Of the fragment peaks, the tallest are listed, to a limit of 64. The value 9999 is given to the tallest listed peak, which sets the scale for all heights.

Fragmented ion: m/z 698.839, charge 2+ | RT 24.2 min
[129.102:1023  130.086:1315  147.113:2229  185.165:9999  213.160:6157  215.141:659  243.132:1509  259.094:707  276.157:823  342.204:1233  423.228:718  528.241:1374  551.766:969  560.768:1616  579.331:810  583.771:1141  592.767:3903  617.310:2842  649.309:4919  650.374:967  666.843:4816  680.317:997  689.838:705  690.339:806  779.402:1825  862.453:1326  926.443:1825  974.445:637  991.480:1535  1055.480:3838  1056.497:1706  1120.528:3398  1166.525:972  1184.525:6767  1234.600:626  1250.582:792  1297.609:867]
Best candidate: VLEEM[+15.9949]EARFEK 98%
Elemental formula: C60H97N15O21S | Monoisotopic mass: 1395.6704 Da | Share of listed intensity explained: 93% | Observed mass: 1395.663 Da | Residues the ladder does not order: none
Explained peaks: y1 (147.113), y2 (276.157), y3 (423.228), y4 (579.331), y5 (650.374), y6 (779.402), y7 (926.443), y8 (1055.480), y8^2 (528.241), y9 (1184.525), y9^2 (592.767), y10 (1297.609), y10^2 (649.309), b2 (213.160), b3 (342.204), b8 (974.445), b10 (1250.582), y1-H2O (129.102), y1-NH3 (130.086), y8-CH4SO (991.480), y9-CH4SO (1120.528), y9-H2O (1166.525), y9-CH4SO^2 (560.768), y9-H2O^2 (583.771), y10-CH4SO^2 (617.310), a2 (185.165), precursor-CH4SO^2 (666.843), precursor-H2O^2 (689.838), precursor-NH3^2 (690.339), int. LE-CO (215.141), int. LE (243.132), int. EE (259.094)

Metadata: Origin (species): Homo sapiens. Protease for the digest: trypsin. Fragmentation | HCD.